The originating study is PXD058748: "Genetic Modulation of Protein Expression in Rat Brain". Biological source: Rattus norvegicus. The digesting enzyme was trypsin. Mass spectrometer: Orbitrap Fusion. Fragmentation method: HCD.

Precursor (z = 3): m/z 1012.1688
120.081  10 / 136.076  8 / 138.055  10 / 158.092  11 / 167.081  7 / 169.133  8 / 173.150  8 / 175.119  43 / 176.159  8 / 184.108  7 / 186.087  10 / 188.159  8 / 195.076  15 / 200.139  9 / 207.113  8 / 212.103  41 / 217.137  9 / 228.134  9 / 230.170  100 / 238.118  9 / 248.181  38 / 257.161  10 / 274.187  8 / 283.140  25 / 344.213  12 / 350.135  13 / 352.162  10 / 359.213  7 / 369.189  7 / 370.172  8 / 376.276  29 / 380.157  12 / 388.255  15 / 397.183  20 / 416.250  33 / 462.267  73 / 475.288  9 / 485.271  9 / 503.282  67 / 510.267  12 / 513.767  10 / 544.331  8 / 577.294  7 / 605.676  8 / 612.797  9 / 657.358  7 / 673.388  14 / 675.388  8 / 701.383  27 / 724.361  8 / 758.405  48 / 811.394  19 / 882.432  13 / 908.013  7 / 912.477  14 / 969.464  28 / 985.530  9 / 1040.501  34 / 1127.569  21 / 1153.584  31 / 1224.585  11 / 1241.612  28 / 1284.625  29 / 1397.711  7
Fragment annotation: y1+ = 175.119, y2+ = 274.187, y4+ = 462.267, y5+ = 577.294, y6+ = 724.361, y7+ = 811.394, y8+ = 882.432, y9+ = 969.464, y10+ = 1040.501, y11+ = 1153.584, y12+ = 1284.625, y13+ = 1397.711, b1+ = 416.250, b2+ = 503.282, b4+ = 701.383, b5+ = 758.405, b7+ = 912.477, b9+ = 1127.569, b10+ = 1241.612, y1-NH3+ = 158.092, y2-NH3+ = 257.161, b2-H2O+ = 485.271, b10-NH3+ = 1224.585, a1+ = 388.255, a2+ = 475.288, a4+ = 673.388, NP-CO internal = 184.108, NA internal = 186.087, NL-CO internal = 200.139, NP internal = 212.103, NL internal = 228.134, PNA internal = 283.140, SFD internal = 350.135, PGTN internal = 370.172, NPNA internal = 397.183, PNANL internal = 510.267, Imm-F = 120.081, whole tag = 230.170
Interpretation: (+229.16)-WSPTGPGTNNPNANLMLASASFDSTVR (confident)
Monoisotopic mass: 3033.4817 Da; Mass error: +0.9 ppm; Bonds covered: 19 of 26; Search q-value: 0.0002; Source protein: F-box-like/WD repeat-containing protein TBL1XR1 (Tbl1xr1, A6IHE1); Protein positions: 399-425; Protein's organism: Rattus norvegicus; Stretches of unproven order: P3-T4, P6-G7, T8-N9, P11-N14, S24-T25